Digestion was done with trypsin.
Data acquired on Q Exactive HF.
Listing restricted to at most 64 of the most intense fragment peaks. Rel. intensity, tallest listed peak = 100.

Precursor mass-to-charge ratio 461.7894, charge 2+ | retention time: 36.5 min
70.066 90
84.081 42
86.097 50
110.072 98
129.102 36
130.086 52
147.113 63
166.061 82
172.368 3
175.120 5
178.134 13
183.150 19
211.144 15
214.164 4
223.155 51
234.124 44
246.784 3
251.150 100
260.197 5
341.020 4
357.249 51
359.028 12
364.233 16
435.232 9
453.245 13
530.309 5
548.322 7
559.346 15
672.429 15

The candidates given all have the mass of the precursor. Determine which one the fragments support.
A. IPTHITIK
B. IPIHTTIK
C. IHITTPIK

It's C: IHITTPIK.

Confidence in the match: 0.99
What each peak is: 147.113 [y1], 260.197 [y2], 357.249 [y3], 559.346 [y5], 672.429 [y6], 251.150 [b2], 364.233 [b3], 129.102 [y1-H2O], 130.086 [y1-NH3], 548.322 [b5-H2O], 223.155 [a2], 183.150 [PI-CO internal], 211.144 [PI internal], 453.245 [HITT internal], 70.066 [immonium P], 84.081 [immonium K-NH3], 86.097 [immonium L/I], 110.072 [immonium H]